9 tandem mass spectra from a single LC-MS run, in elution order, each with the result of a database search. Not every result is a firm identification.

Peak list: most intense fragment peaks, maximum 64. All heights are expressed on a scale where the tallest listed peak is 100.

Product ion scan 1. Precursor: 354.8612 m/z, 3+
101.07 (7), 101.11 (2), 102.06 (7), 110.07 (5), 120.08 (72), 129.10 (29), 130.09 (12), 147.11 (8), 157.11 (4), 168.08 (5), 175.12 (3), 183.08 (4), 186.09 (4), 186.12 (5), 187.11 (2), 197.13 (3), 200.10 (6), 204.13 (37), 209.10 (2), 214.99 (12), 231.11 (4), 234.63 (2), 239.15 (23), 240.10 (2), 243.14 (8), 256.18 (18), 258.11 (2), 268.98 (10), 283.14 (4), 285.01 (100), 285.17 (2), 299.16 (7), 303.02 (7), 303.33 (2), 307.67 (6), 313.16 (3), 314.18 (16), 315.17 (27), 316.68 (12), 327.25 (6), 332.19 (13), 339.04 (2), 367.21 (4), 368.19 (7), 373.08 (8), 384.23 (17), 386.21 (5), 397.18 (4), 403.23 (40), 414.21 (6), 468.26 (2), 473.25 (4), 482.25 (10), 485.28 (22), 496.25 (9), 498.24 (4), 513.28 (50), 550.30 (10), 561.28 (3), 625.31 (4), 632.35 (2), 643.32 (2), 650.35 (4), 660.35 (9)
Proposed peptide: VRQEFAQGK
Assignment confidence: 0.99
Next best: -
Identified fragments:
mz,ion
101.07,immonium Q
101.11,immonium K
102.06,immonium E
120.08,b2-NH3++
129.10,y1-H2O+
130.09,y1-NH3+
147.11,y1+
186.09,int QG
186.12,y2-H2O+
187.11,y2-NH3+
200.10,int AQ
204.13,y2+
239.15,b2-NH3+
240.10,int QE-H2O
256.18,b2+
258.11,int QE
285.17,int RQ
314.18,y3-H2O+
315.17,y3-NH3+
332.19,y3+
367.21,b3-NH3+
384.23,b3+
403.23,y4+
414.21,int RQE
473.25,y8-H2O++
482.25,y8++
485.28,a4+
496.25,b4-NH3+
513.28,b4+
550.30,y5+
561.28,int RQEF
632.35,a5+
643.32,b5-NH3+
660.35,b5+

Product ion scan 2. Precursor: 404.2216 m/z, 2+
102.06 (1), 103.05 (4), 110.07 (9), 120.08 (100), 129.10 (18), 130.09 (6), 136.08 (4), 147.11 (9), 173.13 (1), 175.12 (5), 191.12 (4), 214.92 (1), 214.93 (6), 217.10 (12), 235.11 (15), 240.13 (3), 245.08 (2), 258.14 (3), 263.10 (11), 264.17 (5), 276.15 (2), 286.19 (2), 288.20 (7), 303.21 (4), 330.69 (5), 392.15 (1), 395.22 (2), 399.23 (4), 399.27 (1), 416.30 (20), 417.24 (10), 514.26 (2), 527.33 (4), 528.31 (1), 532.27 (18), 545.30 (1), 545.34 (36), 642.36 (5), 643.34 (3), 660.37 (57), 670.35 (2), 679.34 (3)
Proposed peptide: none found

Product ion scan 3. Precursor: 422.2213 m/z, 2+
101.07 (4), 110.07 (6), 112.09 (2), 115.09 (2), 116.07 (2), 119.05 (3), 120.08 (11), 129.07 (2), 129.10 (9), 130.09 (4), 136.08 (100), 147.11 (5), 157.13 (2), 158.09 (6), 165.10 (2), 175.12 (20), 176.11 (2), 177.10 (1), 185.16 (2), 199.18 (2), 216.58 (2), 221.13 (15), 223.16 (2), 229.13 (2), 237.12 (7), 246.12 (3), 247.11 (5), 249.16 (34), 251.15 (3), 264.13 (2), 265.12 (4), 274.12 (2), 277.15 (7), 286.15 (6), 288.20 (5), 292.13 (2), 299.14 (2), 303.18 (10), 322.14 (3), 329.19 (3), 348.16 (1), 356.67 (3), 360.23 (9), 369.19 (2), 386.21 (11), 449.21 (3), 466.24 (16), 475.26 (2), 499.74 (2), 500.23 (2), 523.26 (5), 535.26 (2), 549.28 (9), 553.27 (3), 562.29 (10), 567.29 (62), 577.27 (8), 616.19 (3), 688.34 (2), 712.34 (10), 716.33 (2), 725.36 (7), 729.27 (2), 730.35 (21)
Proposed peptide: LYTYGAR
Assignment confidence: 0.90
Next best: -
Identified fragments:
mz,ion
101.07,int GA-CO
112.09,immonium R-NH3
129.07,int GA
136.08,immonium Y
158.09,y1-NH3+
175.12,y1+
229.13,y2-NH3+
237.12,int YT-CO
247.11,int YT-H2O
249.16,a2+
265.12,int YT
277.15,b2+
286.15,y3-NH3+
292.13,int YGA
303.18,y3+
322.14,int TYG
356.67,y6-H2O++
449.21,y4-NH3+
466.24,y4+
549.28,y5-H2O+
567.29,y5+
712.34,y6-H2O+
730.35,y6+

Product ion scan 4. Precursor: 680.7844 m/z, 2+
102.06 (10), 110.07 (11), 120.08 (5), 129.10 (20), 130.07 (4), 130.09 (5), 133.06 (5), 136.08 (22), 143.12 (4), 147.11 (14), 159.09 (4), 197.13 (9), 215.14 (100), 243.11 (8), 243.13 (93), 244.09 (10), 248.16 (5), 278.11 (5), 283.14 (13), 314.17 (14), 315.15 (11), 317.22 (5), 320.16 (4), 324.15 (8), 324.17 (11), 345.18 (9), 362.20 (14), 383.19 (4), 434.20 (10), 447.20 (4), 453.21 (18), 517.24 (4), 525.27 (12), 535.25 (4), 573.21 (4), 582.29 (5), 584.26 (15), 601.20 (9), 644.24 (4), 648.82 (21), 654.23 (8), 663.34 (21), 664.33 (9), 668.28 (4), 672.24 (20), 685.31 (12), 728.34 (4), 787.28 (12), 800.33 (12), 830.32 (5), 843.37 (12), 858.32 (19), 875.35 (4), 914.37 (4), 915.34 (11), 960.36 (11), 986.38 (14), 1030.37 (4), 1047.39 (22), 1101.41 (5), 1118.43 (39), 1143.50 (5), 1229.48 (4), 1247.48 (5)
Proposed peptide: none found

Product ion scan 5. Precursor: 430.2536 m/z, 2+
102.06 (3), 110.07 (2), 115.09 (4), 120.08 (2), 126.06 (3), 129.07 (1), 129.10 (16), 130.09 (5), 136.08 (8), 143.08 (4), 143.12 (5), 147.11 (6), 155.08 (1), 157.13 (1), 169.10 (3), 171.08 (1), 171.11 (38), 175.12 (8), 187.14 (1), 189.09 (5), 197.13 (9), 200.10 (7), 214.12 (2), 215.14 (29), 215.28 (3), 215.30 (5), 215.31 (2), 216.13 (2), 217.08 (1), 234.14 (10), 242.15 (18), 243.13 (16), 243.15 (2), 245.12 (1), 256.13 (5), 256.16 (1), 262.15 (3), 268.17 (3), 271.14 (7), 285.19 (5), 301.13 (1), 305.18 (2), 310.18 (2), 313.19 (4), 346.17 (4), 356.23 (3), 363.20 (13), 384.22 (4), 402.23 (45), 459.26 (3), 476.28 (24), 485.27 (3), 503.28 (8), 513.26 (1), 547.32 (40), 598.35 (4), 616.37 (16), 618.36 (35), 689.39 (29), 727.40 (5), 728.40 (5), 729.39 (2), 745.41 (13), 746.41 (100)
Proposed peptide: IGAAALTSR
Assignment confidence: 0.99
Next best: -
Identified fragments:
mz,ion
115.09,int AA-CO
129.07,int GA
143.08,int AA
143.12,a2+
171.08,int TS-H2O
171.11,b2+
175.12,y1+
187.14,int LT-CO
189.09,int TS
197.13,int LT-H2O
200.10,int GAA
214.12,int AAA
215.14,int LT
242.15,b3+
245.12,y2-NH3+
256.16,int AAL
262.15,y2+
271.14,int GAAA
285.19,a4+
313.19,b4+
346.17,y3-NH3+
356.23,a5+
363.20,y3+
384.22,b5+
459.26,y4-NH3+
476.28,y4+
547.32,y5+
598.35,b7+
618.36,y6+
689.39,y7+
728.40,y8-H2O+
729.39,y8-NH3+
746.41,y8+

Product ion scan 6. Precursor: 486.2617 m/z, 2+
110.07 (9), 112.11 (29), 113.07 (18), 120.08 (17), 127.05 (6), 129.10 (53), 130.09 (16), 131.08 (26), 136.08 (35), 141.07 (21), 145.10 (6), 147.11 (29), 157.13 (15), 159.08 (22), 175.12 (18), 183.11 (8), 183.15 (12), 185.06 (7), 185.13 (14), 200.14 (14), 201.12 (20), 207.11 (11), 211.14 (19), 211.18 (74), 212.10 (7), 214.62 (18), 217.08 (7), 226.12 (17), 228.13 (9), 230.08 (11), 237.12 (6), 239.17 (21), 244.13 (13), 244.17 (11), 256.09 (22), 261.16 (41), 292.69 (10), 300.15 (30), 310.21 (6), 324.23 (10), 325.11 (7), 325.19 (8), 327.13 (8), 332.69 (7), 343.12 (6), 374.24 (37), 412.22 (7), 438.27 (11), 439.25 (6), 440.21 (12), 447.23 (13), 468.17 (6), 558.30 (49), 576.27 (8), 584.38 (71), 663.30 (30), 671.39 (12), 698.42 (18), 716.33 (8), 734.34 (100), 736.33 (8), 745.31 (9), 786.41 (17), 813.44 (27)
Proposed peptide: GTDNPILNK
Assignment confidence: 0.50
Next best: GTDNPIINK [0.50]
Identified fragments under the best match:
mz,ion
129.10,y1-H2O+
130.09,y1-NH3+
131.08,a2+
141.07,b2-H2O+
147.11,y1+
159.08,b2+
244.13,y2-NH3+
244.17,y4++
256.09,b3-H2O+
261.16,y2+
292.69,y5++
324.23,int PIL
325.19,int NPI
327.13,int DNP
374.24,y3+
438.27,int NPIL
440.21,int DNPI
468.17,b5-NH3+
584.38,y5+
698.42,y6+
813.44,y7+

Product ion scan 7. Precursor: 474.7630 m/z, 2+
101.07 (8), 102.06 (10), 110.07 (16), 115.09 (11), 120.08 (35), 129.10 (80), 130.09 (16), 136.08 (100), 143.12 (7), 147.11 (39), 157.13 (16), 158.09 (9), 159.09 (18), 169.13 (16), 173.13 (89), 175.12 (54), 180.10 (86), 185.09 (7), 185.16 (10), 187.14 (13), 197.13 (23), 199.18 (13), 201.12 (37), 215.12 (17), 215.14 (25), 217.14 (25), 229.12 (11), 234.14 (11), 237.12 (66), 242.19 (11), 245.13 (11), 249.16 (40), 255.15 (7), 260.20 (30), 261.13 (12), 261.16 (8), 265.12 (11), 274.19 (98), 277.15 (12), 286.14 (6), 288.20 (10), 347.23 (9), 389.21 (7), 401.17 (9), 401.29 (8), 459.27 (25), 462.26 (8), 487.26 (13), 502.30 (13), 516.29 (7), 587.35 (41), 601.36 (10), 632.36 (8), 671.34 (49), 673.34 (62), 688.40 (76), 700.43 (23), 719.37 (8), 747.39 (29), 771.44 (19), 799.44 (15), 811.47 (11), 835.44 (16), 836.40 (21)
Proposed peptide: IM[Oxidation]SVLDVR
Assignment confidence: 0.98
Next best: -
Identified fragments:
mz,ion
158.09,y1-NH3+
175.12,y1+
197.13,b2-CH4SO+
261.13,b2+
274.19,y2+
389.21,y3+
502.30,y4+
601.36,y5+
688.40,y6+
771.44,y7-CH4SO+
835.44,y7+

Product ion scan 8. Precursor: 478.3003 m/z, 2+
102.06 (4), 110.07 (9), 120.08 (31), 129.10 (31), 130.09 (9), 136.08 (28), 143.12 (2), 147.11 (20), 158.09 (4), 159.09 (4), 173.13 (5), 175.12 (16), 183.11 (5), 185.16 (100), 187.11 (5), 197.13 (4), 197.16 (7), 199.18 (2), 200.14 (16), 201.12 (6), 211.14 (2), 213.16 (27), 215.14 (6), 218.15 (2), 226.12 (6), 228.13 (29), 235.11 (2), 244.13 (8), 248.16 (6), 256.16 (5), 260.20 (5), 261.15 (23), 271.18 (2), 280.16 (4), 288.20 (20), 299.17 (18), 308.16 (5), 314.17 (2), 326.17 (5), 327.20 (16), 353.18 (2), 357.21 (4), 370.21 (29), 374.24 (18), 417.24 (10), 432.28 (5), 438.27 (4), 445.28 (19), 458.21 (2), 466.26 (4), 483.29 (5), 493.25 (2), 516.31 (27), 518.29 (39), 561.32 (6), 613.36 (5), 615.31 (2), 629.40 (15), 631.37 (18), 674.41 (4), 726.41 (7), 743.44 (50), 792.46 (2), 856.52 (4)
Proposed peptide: VINLAALNK
Assignment confidence: 0.99
Next best: -
Identified fragments:
mz,ion
129.10,y1-H2O+
130.09,y1-NH3+
147.11,y1+
185.16,a2+
200.14,int IN-CO
213.16,b2+
228.13,int IN
244.13,y2-NH3+
256.16,int LAA
261.15,y2+
299.17,int NLA
327.20,b3+
357.21,y3-NH3+
370.21,int NLAA
374.24,y3+
445.28,y4+
516.31,y5+
629.40,y6+
726.41,y7-NH3+
743.44,y7+
792.46,b8-NH3+
856.52,y8+

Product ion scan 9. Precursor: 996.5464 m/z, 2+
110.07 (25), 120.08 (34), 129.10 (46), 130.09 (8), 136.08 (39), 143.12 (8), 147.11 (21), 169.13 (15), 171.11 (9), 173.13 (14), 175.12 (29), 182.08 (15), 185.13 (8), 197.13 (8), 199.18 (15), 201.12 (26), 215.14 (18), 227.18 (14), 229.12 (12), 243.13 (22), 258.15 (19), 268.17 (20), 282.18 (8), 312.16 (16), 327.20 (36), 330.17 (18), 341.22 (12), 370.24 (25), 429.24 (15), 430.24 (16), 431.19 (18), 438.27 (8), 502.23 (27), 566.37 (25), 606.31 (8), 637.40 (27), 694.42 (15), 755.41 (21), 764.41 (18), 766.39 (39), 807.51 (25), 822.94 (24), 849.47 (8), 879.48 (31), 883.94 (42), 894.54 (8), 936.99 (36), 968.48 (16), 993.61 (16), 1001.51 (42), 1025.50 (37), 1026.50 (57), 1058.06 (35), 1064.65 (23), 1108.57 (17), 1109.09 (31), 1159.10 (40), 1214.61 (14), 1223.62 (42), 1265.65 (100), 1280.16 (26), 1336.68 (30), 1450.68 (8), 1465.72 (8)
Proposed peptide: AKGLPVAGLSVATM[Oxidation]QSLGLY
Assignment confidence: 0.99
Next best: -
Identified fragments:
mz,ion
136.08,immonium Y
182.08,y1+
370.24,b4+
566.37,b6+
637.40,b7+
694.42,b8+
755.41,b16-H2O++
764.41,b16++
807.51,b9+
849.47,b18++
894.54,b10+
993.61,b11+
1064.65,b12+
Apparently also in the isolation window: LIPGFEAPSILTYSSQNR [z=2] - y1+ 175.12, b2+ 227.18, y8+ 968.48, y11+ 1265.65, y12+ 1336.68, y13+ 1465.72

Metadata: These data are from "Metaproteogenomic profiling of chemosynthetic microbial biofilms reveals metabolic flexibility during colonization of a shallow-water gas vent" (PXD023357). Recorded for this sample: organism: microbial mat metagenome (Epsilon- and Gammaproteobacteria); material: filamentous microbial biofilm; setting: shallow-water marine gas vent, about 3 m depth; extract: total protein, Laemmli buffer and urea, in-gel trypsin digest; method: label-free nanoLC-MS/MS, C18, Q Exactive HF, data-dependent acquisition. enzyme=trypsin.